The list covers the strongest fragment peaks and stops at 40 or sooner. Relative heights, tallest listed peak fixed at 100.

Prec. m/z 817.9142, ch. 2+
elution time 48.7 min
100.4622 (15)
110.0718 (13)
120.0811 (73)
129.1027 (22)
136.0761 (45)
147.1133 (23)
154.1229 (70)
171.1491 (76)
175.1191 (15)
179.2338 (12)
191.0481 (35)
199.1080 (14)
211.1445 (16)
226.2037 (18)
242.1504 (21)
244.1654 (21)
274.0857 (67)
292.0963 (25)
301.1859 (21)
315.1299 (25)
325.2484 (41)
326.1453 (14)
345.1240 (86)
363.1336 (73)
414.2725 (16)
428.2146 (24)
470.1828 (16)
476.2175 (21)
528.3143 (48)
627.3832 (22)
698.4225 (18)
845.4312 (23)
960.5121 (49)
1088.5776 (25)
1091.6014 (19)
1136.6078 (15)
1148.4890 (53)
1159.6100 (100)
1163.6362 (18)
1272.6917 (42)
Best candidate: (carb)-M(ox)TALAQDFAVNLGPK
Certainty: 0.90
Mods: carbamylation on the N-terminus and oxidation on M1 | Calculated monoisotopic mass: 1633.8134 Da | Explained intensity: 62% | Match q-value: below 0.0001 | Protein's organism: Mus musculus | Measured neutral mass: 1633.814 Da
Identified fragments: 1159.6100 = y11 | 345.1240 = b3-H2O | 120.0811 = immonium F | 363.1336 = b3 | 274.0857 = b2-H2O | 960.5121 = y9 | 528.3143 = y5 | 1272.6917 = y12 | 191.0481 = b1 | 315.1299 = internal AQD | 292.0963 = b2 | 1088.5776 = y10 | 428.2146 = internal LAQD | 147.1133 = y1 | 627.3832 = y6 | 129.1027 = y1-H2O | 476.2175 = b4 | 301.1859 = y3 | 244.1654 = y2 | 698.4225 = y7 | 414.2725 = y4

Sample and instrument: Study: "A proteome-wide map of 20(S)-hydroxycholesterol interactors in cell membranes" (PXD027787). This one is from Mus musculus. Conditions of this sample: strain: NIH3T3; material: cell lysate; extract: biotinylated 20(S)-hydroxycholesterol probe pulldown. The proteins had been digested by trypsin. Note that fragmentation was by HCD.